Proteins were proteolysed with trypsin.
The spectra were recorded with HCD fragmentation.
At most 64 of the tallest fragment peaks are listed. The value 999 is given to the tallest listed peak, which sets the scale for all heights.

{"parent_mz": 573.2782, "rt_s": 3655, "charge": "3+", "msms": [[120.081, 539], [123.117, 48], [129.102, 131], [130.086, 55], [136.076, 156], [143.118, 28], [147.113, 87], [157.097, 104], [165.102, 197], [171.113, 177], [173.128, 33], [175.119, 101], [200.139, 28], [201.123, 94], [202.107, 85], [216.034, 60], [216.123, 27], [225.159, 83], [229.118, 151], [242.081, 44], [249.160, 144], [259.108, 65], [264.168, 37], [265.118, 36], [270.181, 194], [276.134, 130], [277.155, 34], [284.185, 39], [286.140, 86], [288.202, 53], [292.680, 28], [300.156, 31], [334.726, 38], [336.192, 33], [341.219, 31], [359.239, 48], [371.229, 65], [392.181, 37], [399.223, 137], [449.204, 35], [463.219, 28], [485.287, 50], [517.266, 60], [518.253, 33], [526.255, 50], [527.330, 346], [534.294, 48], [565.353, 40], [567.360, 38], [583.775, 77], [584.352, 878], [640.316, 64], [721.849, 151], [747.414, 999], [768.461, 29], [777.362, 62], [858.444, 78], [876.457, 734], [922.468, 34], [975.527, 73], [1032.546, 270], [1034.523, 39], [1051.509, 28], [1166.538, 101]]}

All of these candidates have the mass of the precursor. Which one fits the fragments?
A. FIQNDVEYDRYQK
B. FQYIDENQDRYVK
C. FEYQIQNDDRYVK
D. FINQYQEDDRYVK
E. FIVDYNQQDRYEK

Answer: B

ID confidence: secure
Fragment annotation: y1+ at 147.113; y4+ at 565.353; y7+ at 922.468; y8+ at 1051.509; y8++ at 526.255; y9+ at 1166.538; y9++ at 583.775; y10++ at 640.316; y11++ at 721.849; b2+ at 276.134; y1-H2O+ at 129.102; y1-NH3+ at 130.086; b2-NH3+ at 259.108; b12-H2O++ at 777.362; internal YID at 392.181; Imm-F at 120.081; Imm-Y at 136.076